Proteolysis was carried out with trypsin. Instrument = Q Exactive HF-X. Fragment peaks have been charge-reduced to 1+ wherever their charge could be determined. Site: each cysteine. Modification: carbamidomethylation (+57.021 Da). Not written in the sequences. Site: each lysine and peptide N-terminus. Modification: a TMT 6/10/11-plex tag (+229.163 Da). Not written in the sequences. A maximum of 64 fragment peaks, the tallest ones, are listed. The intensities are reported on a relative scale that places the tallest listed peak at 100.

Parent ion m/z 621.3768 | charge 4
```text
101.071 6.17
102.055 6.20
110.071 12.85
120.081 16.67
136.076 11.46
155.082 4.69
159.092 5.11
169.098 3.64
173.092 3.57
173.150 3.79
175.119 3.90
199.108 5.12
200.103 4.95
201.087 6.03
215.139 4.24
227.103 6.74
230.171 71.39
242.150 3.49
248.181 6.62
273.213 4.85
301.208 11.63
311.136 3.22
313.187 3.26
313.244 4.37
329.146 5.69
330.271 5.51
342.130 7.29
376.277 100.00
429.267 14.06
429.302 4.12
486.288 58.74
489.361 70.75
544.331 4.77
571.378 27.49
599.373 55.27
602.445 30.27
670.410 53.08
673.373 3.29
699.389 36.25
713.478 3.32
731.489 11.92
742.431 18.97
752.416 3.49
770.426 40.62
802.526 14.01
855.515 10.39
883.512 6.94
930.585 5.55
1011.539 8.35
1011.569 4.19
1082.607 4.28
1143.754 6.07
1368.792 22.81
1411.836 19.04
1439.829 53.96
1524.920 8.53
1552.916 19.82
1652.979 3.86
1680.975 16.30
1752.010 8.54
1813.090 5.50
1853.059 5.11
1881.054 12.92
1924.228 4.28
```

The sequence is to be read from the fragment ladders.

Precursor m/z = 621.3768, charge = 4+, neutral mass = 2481.478 Da.

With water plus a proton (19.018) as the starting point, the y ladder from the C-terminus reads:
y1 376.277: +357.259 = K(+229.16)
y2 489.361: +113.084 = L/I
y3 602.445: +113.084 = L/I
y4 731.489: +129.044 = E
y5 802.526: +71.037 = A
y6 930.585: +128.059 = Q
y? 1813.090: +882.505 = an open gap
Going from the last y ion to the whole peptide (MH+): 669.40 = an open gap

b ions in order from the N-terminus, measured from a proton (1.007):
b1 301.208: +300.201 = A with the terminal +229.16
b2 429.267: +128.059 = Q
b3 486.288: +57.021 = G
b4 599.373: +113.085 = L/I
b5 670.410: +71.037 = A
b? 1011.539: +341.129 = an open gap
b? 1368.792: +357.253 = K(+229.16)
b? 1439.829: +71.037 = A
b? 1552.916: +113.087 = L/I
b? 1680.975: +128.059 = Q
b? 1752.010: +71.035 = A
b? 1881.054: +129.044 = E
The whole peptide (MH+ - H2O) lies 583.42 above the last b ion, matching an open gap

The steps fix AQGLA{341.129}KALQAELLK, where a mass stands for residues that they leave open. Mass does not tell L from I, so L stands for either.

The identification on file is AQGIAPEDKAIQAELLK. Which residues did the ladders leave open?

Gap 341.129 -> PED (341.122)
The whole peptide comes to 2481.478 Da, against 2481.478 measured.

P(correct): 0.99
Explained peaks: Imm-Q 101.071 | Imm-E 102.055 | int(AP) 169.098 | int(AE-CO) 173.092 | int(PE-CO) 199.108 | int(QA) 200.103 | int(AE) 201.087 | int(PE) 227.103 | intact tag 230.171 | int(IQ) 242.150 | a1 273.213 | b1 301.208 | int(QAE-H2O) 311.136 | int(AIQ) 313.187 | int(QAE) 329.146 | int(PED) 342.130 | y1 376.277 | b2 429.267 | int(KA) 429.302 | b3 486.288 | y2 489.361 | int(DKA) 544.331 | a4 571.378 | b4 599.373 | y3 602.445 | b5 670.410 | int(EDKA) 673.373 | int(PEDK) 699.389 | y4-H2O 713.478 | y4 731.489 | int(PEDKA) 770.426 | y5 802.526 | int(PEDKAI) 883.512 | y6 930.585 | b8 1011.539 | b9 1368.792 | a10 1411.836 | b10 1439.829 | a11 1524.920 | b11 1552.916 | a12 1652.979 | b12 1680.975 | b13 1752.010 | y12 1813.090 | a14 1853.059 | b14 1881.054